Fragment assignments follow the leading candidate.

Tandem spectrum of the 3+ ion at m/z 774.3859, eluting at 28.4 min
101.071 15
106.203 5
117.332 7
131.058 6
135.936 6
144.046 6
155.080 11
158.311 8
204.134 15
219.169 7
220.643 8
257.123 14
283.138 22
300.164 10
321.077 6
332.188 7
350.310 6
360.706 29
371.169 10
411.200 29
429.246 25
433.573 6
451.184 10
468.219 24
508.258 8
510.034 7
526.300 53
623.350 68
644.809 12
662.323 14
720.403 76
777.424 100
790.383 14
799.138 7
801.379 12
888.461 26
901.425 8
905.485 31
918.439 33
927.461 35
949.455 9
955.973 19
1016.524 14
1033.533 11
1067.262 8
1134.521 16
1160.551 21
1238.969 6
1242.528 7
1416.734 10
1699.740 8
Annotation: y(2) at 204.134, y(3) at 332.188, y(4) at 429.246, y(5) at 526.300, y(6) at 623.350, y(7) at 720.403, y(7)^2 at 360.706, y(8) at 777.424, y(9) at 905.485, y(10) at 1033.533, y(18)^2 at 927.461, y(19)^2 at 955.973, b(2) at 155.080, b(3) at 283.138, b(4) at 411.200, b(5) at 468.219, b(7) at 662.323, b(8) at 790.383, b(9) at 918.439, b(12) at 1160.551, y(9)-NH3 at 888.461, y(10)-NH3 at 1016.524, b(9)-NH3 at 901.425, int. QQ at 257.123, int. QQGG at 371.169, imm Q at 101.071
ID: GPQQGPPQQGGQQQQGPPPPQGK
Certainty: 0.99
Precursor error: +2.2 ppm | Explained intensity: 78% | Backbone bonds with an ion: 17 of 22 | Species: Homo sapiens | Precursor neutral mass: 2320.136 Da | Residues the ladder does not order: G1-P2, G10-Q12, G22-K23

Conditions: The sample originates from Homo sapiens. MS2 fragmentation method: HCD.